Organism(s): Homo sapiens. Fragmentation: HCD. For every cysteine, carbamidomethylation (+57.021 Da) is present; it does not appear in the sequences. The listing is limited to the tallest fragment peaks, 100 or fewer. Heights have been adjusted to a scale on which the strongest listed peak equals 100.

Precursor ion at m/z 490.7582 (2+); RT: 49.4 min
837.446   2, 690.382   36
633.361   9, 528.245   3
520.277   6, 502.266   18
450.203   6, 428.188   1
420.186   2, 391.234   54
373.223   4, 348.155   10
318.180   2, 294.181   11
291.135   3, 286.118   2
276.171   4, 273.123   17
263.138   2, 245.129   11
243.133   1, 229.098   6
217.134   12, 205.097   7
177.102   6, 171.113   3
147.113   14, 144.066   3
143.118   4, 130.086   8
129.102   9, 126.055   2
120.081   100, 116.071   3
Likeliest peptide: (ac)-TFGIEPFK
Confidence in the match: 99%
Mods: acetylation on the N-terminus | Formula: C48H69N9O13 | Calculated mass: 979.5015 Da | Intensity explained: 94% | Cleavages seen: 7 of 7 | Organism: Homo sapiens | Precursor neutral mass: 979.502 Da | Order not shown by the fragments: none
Matched peaks: 116.071 is a1, 120.081 is immonium F, 129.102 is y1-H2O, 130.086 is y1-NH3, 143.118 is internal-GI-CO, 144.066 is b1, 147.113 is y1, 171.113 is internal-GI, 177.102 is internal-FG-CO, 205.097 is internal-FG, 217.134 is internal-PF-CO, 243.133 is internal-IE, 245.129 is internal-PF, 263.138 is a2, 273.123 is b2-H2O, 276.171 is y2-H2O, 291.135 is b2, 294.181 is y2, 318.180 is internal-FGI, 348.155 is b3, 373.223 is y3-H2O, 391.234 is y3, 502.266 is y4-H2O, 520.277 is y4, 633.361 is y5, 690.382 is y6, 837.446 is y7